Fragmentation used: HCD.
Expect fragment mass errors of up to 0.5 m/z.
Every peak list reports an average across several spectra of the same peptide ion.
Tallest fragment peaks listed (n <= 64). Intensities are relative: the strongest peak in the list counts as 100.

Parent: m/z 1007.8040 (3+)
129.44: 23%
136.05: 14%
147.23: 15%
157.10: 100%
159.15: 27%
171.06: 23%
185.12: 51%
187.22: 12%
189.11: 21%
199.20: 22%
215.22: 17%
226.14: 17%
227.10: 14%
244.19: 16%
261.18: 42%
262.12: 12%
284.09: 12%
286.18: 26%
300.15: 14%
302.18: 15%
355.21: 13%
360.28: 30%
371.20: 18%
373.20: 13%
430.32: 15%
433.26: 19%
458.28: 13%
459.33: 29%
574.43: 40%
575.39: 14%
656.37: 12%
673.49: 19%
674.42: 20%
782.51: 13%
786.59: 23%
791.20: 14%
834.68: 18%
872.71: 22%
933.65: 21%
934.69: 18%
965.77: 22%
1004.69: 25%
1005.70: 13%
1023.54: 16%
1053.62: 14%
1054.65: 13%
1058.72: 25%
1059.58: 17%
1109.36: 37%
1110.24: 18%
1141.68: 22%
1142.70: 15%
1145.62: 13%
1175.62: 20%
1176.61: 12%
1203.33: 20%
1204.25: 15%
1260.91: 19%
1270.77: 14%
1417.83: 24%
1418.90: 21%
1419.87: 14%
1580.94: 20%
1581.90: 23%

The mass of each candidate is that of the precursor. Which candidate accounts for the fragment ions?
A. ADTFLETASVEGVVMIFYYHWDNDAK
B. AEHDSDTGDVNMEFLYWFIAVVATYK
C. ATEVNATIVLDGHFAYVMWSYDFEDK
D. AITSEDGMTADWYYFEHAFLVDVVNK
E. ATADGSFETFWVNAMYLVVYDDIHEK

Option D: AITSEDGMTADWYYFEHAFLVDVVNK.

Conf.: secure, 99%
Peak labels: {"y1": 147.23, "y2": 261.18, "y3": 360.28, "y4": 459.33, "y5": 574.43, "y6": 673.49, "y7": 786.59, "y8": 933.65, "y9": 1004.69, "y10": 1141.68, "y11": 1270.77, "y12": 1417.83, "y13": 1580.94, "y13^2": 791.20, "y14^2": 872.71, "y15^2": 965.77, "y17^2": 1058.72, "y18^2": 1109.36, "y20^2": 1203.33, "y21^2": 1260.91, "b2": 185.12, "b3": 286.18, "b4": 373.20, "b7": 674.42, "y2-NH3": 244.19, "b4-H2O": 355.21, "b7-H2O": 656.37, "a2": 157.10, "immonium Y": 136.05, "immonium W": 159.15, "y5+i": 575.39, "y9+i": 1005.70, "y10+i": 1142.70, "y12+i": 1418.90, "y13+i": 1581.90}